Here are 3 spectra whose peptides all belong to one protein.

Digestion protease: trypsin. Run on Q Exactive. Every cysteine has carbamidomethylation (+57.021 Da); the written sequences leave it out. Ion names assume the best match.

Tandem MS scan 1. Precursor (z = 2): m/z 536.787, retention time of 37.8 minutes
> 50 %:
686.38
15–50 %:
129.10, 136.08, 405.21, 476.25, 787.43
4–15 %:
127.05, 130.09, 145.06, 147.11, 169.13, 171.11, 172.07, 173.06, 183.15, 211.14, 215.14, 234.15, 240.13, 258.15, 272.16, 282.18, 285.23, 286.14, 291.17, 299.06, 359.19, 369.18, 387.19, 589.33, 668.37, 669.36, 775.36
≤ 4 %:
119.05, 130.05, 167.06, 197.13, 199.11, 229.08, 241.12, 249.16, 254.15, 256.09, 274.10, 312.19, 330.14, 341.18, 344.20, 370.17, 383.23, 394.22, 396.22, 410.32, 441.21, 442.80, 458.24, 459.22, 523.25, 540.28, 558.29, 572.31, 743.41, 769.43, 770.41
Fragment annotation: y_1-H2O (129.10); y_1-NH3 (130.09); a_2 (145.06); y_1 (147.11); internal-GI (171.11); internal-NG (172.07); b_2 (173.06); internal-PL-CO (183.15); internal-IT-H2O (197.13); internal-TP (199.11); internal-PL (211.14); internal-IT (215.14); y_2 (234.15); internal-GIT-H2O (254.15); a_3 (258.15); internal-GIT (272.16); internal-PLA (282.18); b_3 (286.14); y_3 (291.17); internal-ITP (312.19); internal-ANGS (330.14); a_4 (359.19); b_4-H2O (369.18); internal-TPLA (383.23); b_4 (387.19); y_8++ (394.22); internal-PLAN (396.22); y_4 (405.21); y_5-H2O (458.24); y_5-NH3 (459.22); y_5 (476.25); internal-PLANGS (540.28); y_6-NH3 (572.31); y_6 (589.33); y_7-NH3 (669.36); y_7 (686.38); y_8-H2O (769.43); y_8 (787.43)
Candidate: N[Deamidated]GITPLANGSK, secure, 98%

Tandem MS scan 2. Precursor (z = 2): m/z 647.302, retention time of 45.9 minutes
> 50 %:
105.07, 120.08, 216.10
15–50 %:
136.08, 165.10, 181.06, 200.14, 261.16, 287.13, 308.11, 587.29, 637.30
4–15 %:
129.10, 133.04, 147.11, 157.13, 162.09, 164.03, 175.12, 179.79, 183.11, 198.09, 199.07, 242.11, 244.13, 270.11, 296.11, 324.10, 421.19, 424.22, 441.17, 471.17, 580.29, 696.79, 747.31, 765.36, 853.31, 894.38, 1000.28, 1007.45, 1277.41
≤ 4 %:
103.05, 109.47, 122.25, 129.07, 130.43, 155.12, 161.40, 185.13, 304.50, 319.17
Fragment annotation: immonium F (120.08); y_1-H2O (129.10); immonium C(cam) (133.04); immonium Y (136.08); y_1 (147.11); internal-AI-CO (157.13); internal-AI (185.13); b_2-H2O (198.09); b_2-NH3 (199.07); b_2 (216.10); y_2-NH3 (244.13); y_2 (261.16); b_3-NH3 (270.11); b_3 (287.13); internal-CY-CO (296.11); internal-FC (308.11); internal-CY (324.10); internal-IFC (421.19); y_3 (424.22); internal-FCY (471.17); y_4 (587.29); y_5 (747.31); y_6 (894.38)
Candidate: SQAIFCYYNK, secure, 99%

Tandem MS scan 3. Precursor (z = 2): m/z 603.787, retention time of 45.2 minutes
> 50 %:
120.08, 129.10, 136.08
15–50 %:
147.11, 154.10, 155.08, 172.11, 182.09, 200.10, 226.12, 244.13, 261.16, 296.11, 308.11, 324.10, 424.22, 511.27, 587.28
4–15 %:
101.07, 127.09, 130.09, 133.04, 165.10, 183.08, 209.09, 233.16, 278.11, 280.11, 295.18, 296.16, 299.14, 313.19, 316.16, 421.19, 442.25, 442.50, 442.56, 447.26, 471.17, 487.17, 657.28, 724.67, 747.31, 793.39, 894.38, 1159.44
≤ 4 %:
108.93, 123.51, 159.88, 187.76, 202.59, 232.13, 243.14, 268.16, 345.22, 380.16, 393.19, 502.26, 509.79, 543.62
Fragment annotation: a_1 (101.07); immonium F (120.08); y_1-H2O (129.10); y_1-NH3 (130.09); immonium C(cam) (133.04); immonium Y (136.08); y_1 (147.11); a_2 (172.11); b_2-H2O (182.09); b_2-NH3 (183.08); b_2 (200.10); y_2-H2O (243.14); y_2-NH3 (244.13); y_2 (261.16); internal-YN (278.11); internal-FC-CO (280.11); b_3-H2O (295.18); internal-CY-CO (296.11); b_3-NH3 (296.16); internal-FC (308.11); b_3 (313.19); internal-CY (324.10); internal-IFC (421.19); y_3 (424.22); b_4-H2O (442.25); internal-FCY (471.17); y_4 (587.28); y_5 (747.31); y_6 (894.38)
Candidate: QAIFCYYNK, secure, 99%

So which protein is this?
Uncharacterized protein (HMPREF9195_01512, A0AA87NTU1, Treponema medium).

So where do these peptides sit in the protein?
SQAIFCYYNK (143-152), QAIFCYYNK (144-152), NGITPLANGSK (179-189).

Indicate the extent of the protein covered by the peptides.
A total of 21 of 420 residues (5%).